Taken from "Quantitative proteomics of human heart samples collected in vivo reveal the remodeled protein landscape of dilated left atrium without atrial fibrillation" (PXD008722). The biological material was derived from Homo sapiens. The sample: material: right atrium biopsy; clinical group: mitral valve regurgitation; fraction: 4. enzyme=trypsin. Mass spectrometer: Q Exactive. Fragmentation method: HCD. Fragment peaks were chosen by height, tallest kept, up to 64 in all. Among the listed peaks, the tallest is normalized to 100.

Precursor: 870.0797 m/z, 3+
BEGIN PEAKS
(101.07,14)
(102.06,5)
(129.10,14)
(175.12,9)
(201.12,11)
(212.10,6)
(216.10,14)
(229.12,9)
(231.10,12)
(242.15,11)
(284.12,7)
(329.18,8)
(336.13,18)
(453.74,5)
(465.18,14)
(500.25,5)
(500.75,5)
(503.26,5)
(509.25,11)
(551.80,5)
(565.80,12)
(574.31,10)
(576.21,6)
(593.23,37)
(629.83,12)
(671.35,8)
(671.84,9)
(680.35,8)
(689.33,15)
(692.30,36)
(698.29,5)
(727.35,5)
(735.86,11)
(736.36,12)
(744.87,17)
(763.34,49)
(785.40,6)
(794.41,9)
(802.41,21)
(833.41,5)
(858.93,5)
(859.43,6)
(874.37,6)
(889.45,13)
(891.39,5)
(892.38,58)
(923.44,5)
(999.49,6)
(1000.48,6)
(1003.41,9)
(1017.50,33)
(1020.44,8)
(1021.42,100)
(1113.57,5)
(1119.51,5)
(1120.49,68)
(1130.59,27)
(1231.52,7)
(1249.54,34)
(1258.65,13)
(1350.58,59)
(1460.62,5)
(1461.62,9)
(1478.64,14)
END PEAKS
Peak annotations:
175.12 y1
593.23 y4
692.30 y5
763.34 y6
892.38 y7
1021.42 y8
1120.49 y9
1249.54 y10
1350.58 y11
1478.64 y12
129.10 b2++
503.26 b4
574.31 b5
689.33 b6
802.41 b7
889.45 b8
1017.50 b9
509.25 b9++
1130.59 b10
565.80 b10++
1258.65 b11
629.83 b11++
680.35 b12++
744.87 b13++
794.41 b14++
858.93 b15++
923.44 b16++
576.21 y4-NH3
874.37 y7-H2O
1003.41 y8-H2O
1231.52 y10-H2O
1460.62 y12-H2O
1461.62 y12-NH3
999.49 b9-H2O
1000.48 b9-NH3
500.25 b9-H2O++
500.75 b9-NH3++
1113.57 b10-NH3
671.35 b12-H2O++
735.86 b13-H2O++
736.36 b13-NH3++
201.12 LS internal
216.10 SQ internal
229.12 DL internal
231.10 TE internal
242.15 QL internal
329.18 LSQ internal
101.07 immonium Q
102.06 immonium E
671.84 b12-H2O++ M+1
859.43 b15++ M+1
Peptide call: KKMDADLSQLQTEVEEAVQ(deam)EC(cam)R, probable, 90%
Precursor error: +0.6 ppm
Explained intensity: 91%
Cleavages seen: 17 of 21
Species: Homo sapiens
Measured neutral mass: 2607.217 Da
Order taken from the database: M3-D4, Q19-C21